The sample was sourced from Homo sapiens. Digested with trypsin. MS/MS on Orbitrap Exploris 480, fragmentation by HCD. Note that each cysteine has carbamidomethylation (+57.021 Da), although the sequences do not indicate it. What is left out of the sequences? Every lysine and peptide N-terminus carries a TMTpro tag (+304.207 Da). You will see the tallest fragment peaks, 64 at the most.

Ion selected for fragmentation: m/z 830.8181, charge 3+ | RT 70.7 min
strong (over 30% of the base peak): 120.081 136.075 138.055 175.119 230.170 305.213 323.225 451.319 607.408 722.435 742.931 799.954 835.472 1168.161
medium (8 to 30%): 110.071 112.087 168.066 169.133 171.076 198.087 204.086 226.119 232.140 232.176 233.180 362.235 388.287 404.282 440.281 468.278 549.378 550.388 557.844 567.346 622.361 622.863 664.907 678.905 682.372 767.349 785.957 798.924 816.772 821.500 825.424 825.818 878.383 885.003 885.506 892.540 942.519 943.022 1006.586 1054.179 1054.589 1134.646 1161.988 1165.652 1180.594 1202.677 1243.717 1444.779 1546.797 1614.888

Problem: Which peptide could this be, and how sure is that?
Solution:
  YVN[Deamidated]KEIQNAVN[Deamidated]GVK [99%]

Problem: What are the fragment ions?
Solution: Y immonium (136.075), cleaved tag (305.213), a1 (440.281), y1 (451.319), b1 (468.278), y2 (550.388), b4 2+ (557.844), b2 (567.346), y3 (607.408), b5 2+ (622.361), b5 2+ isotope (622.863), b6 2+ (678.905), b3 (682.372), y4 (722.435), b7 2+ (742.931), b8 2+ (799.954), y5 (821.500), b9 2+ (835.472), b10 2+ (885.003), b10 2+ isotope (885.506), y6 (892.540), b11 2+ (942.519), b11 2+ isotope (943.022), y7 (1006.586), y8 (1134.646), b5 (1243.717)